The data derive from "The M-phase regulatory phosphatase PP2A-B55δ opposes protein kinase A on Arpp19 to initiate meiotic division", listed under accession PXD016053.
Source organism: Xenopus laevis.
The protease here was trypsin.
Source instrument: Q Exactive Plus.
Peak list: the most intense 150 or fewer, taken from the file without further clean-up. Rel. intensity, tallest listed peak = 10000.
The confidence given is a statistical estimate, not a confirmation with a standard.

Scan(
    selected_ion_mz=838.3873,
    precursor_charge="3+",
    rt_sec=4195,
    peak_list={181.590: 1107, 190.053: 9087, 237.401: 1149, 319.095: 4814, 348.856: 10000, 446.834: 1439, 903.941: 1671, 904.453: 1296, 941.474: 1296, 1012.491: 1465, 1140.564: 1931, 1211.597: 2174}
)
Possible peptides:
1) (+42.01)-M(+15.99)EYGPAPEAANIAQAWLDSHQR - 90%
Error: -1.6 ppm
Matched intensity: 60%
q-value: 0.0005
Observed mass: 2512.140 Da
Residues whose order the peaks leave open: Y3-A6, P7-I12, W16-R22
Marked peaks: [(190.053, "b1+"), (319.095, "b2+"), (1211.597, "y10+"), (1140.564, "y9+"), (903.941, "y16++"), (1012.491, "y8+"), (941.474, "y7+")]